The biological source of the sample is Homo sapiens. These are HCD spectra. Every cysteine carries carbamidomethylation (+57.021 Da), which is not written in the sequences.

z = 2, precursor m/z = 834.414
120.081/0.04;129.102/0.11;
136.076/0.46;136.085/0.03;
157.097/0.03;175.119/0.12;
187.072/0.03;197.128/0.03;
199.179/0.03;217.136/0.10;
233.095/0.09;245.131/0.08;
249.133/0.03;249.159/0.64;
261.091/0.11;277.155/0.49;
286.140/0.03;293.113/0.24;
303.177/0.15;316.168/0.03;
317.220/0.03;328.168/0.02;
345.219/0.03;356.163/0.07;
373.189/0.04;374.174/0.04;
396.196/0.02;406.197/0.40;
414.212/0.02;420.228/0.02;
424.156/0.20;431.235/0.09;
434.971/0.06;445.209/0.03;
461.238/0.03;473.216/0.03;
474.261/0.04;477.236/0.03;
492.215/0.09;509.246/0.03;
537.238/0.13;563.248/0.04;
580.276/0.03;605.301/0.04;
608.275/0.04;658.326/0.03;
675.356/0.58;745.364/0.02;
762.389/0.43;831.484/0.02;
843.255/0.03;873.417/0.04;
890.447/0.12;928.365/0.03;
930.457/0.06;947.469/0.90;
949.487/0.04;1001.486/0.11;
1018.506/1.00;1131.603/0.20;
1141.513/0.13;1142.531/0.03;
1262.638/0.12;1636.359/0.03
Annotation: 175.119: y1; 303.177: y2; 431.235: y3; 675.356: y5; 762.389: y6; 890.447: y7; 947.469: y8; 1018.506: y9; 1262.638: y11; 277.155: b2; 406.197: b3; 537.238: b4; 414.212: y3-NH3; 658.326: y5-NH3; 745.364: y6-NH3; 873.417: y7-NH3; 1001.486: y9-NH3; 249.159: a2; 509.246: a4; 217.136: int. MI-CO; 233.095: int. EM-CO; 245.131: int. MI; 261.091: int. EM; 293.113: int. YE; 316.168: int. MIA; 356.163: int. EMI-H2O; 373.189: int. PFQ; 374.174: int. EMI; 424.156: int. YEM; 445.209: int. EMIA; 120.081: imm(F); 136.076: imm(Y)
Peptide: LYEMIAGQSPFQQR
Reliability: near certain
Also possible: none in contention
Elemental formula: C74H114N20O22S
Cleavages seen: 11 of 13
Species: Homo sapiens
Order not fixed by the main ion series: L1-Y2, P10-F11